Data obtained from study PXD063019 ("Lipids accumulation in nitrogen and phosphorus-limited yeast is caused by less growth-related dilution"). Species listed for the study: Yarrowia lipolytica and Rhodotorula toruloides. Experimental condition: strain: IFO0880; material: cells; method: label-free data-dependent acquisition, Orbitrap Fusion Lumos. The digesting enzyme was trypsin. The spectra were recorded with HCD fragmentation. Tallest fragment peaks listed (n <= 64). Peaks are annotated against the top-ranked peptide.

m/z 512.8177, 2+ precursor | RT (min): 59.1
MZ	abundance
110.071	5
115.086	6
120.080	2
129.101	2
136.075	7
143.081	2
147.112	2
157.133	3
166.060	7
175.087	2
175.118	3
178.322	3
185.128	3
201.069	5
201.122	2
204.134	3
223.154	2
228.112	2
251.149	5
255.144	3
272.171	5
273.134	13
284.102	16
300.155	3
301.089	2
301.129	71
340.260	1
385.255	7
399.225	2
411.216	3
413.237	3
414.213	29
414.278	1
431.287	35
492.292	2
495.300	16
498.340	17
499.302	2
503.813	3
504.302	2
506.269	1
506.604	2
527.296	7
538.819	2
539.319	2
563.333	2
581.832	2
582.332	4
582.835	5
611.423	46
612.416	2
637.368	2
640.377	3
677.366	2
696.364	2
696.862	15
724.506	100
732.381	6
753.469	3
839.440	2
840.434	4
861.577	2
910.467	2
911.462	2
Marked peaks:
175.12,y1
272.17,y2
385.26,y3
498.34,y4
611.42,y5
724.51,y6
431.29,y7(2+)
301.13,b2
414.21,b3
527.30,b4
640.38,b5
753.47,b6
255.14,y2-17
273.13,a2
499.30,a4
503.81,prec-18(2+)
504.30,prec-17(2+)
223.15,int HL-28
251.15,int HL
340.26,int LLI
110.07,immonium H
136.08,immonium Y
Candidate peptides: {"YHLLILPR": "confident, 99%"}
Elemental formula: C50H81N13O10
Calculated monoisotopic mass: 1023.6229 Da
Explained intensity: 71%
Bonds covered: 7 of 7
Precursor neutral mass: 1023.621 Da